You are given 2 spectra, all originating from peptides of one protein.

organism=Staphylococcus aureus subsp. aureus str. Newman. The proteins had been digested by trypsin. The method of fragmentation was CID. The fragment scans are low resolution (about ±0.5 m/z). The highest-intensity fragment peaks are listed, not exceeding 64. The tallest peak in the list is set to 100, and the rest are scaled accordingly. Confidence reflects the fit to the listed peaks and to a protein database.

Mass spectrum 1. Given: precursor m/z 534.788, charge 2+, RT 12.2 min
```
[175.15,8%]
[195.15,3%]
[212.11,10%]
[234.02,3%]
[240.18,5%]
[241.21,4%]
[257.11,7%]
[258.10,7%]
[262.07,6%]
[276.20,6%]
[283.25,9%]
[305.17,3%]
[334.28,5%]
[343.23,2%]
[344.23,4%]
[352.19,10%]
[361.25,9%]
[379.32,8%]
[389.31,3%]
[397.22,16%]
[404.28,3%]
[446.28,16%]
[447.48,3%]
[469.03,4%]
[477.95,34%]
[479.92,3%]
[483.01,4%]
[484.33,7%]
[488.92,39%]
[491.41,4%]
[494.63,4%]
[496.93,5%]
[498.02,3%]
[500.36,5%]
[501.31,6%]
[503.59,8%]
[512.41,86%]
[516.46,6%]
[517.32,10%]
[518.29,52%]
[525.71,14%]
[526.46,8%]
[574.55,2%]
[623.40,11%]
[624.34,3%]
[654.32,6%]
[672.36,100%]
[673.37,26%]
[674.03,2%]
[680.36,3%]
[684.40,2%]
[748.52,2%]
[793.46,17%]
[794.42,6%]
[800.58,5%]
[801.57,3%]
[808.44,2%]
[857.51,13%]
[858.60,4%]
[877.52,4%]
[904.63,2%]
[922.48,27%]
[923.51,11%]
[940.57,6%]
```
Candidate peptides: {"GGPGKPEGLEK": "secure, 99%"}
Annotated peaks: y2 276.20, y3 389.31, y4 446.28, y6 672.36, y7 800.58, y8 857.51, y9 2+ 477.95, b3 212.11, b5 397.22, b7 623.40, b8 680.36, b9 793.46, b10 922.48, y6-H2O 654.32, b5-H2O 379.32, parent-H2O 2+ 525.71, b7 M+1 624.34, y6 M+1 673.37, b9 M+1 794.42, y7 M+1 801.57, y8 M+1 858.60, b10 M+1 923.51

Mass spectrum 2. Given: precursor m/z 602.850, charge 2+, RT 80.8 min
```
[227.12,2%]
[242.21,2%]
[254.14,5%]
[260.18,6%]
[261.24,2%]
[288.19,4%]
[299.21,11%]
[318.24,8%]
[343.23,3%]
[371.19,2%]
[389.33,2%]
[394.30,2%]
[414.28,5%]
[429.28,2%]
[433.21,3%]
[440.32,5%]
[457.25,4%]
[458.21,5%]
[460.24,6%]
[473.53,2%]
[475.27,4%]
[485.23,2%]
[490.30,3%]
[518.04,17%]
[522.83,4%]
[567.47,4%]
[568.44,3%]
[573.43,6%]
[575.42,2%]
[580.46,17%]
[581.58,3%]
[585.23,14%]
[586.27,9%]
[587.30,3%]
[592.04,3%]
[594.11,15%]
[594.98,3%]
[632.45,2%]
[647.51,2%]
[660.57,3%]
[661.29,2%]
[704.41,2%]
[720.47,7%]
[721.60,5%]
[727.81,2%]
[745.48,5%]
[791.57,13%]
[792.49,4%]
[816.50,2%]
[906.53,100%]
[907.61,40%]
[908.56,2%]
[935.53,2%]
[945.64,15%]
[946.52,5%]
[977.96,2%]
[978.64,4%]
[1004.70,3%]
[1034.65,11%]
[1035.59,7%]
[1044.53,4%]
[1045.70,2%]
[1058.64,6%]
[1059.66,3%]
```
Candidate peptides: {"[Carbamidomethyl]-IKDAFLAELK": "probable, 85%"}
Annotated peaks: y2 260.18, y3 389.33, y4 460.24, y5 573.43, y6 720.47, y7 791.57, y8 906.53, y9 1034.65, y9 2+ 518.04, b2 299.21, b3 414.28, b4 485.23, b5 632.45, b6 745.48, b7 816.50, b8 945.64, b9 1058.64, y2-H2O 242.21, a4 457.25, parent-H2O 2+ 594.11, y7 M+1 792.49, y8 M+1 907.61, b8 M+1 946.52, y9 M+1 1035.59, b9 M+1 1059.66

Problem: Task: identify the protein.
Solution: Putative aldehyde dehydrogenase (SAV2122, Q99SD6).

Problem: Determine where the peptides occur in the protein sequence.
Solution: IKDAFLAELK (291-300), GGPGKPEGLEK (347-357).

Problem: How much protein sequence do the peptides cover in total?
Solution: Coverage by residue: 21 of 475 (4%).